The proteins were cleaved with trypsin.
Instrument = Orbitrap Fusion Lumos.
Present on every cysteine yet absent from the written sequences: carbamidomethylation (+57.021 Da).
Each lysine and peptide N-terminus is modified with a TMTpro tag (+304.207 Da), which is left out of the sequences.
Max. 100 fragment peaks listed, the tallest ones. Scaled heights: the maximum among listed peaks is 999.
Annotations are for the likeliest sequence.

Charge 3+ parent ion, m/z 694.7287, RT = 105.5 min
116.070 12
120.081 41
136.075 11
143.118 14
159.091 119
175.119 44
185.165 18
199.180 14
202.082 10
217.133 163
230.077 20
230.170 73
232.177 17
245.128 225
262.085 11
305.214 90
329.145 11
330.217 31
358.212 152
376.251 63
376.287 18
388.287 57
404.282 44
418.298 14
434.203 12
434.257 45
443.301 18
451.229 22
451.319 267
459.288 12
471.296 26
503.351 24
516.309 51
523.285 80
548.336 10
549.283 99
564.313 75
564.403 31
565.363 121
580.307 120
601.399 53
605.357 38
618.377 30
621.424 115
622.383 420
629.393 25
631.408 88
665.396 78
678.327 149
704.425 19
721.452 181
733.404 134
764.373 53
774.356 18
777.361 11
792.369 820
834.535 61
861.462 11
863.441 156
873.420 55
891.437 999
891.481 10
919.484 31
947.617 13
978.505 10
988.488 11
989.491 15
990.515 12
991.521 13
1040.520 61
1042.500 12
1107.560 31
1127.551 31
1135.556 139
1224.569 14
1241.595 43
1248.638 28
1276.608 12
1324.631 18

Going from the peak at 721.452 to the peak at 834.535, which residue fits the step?
Gap 113.083: leucine or isoleucine (L/I), residue mass 113.084.

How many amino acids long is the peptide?
Peptide length = 13 residues.

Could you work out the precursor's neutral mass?
2081.164 Da, found by subtracting 1.00728 from the m/z and multiplying the difference by 3.

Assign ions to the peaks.
120.081	imm F
217.133	int PF-CO
245.128	int PF
305.214	whole tag
358.212	int PFL
434.257	b(1)
451.319	y(1)
471.296	int PFLL
548.336	y(2)-NH3
549.283	b(2)
565.363	y(2)
605.357	y(3)-NH3
622.383	y(3)
678.327	b(3)
704.425	y(4)-NH3
721.452	y(4)
764.373	a(4)
774.356	b(4)-H2O
792.369	b(4)
834.535	y(5)
863.441	a(5)
873.420	b(5)-H2O
891.437	b(5)
947.617	y(6)
988.488	b(6)
1107.560	a(7)
1135.556	b(7)
1248.638	b(8)

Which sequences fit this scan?
EDENVPFLLVGNK - firm
Probably co-isolated: VVDDWANDGWGLK [z=3] - b(2) 503.351, y(2) 564.403, b(3) 618.377, y(3) 621.424, b(4) 733.404, b(5) 919.484, b(6) 990.515, b(9) 1276.608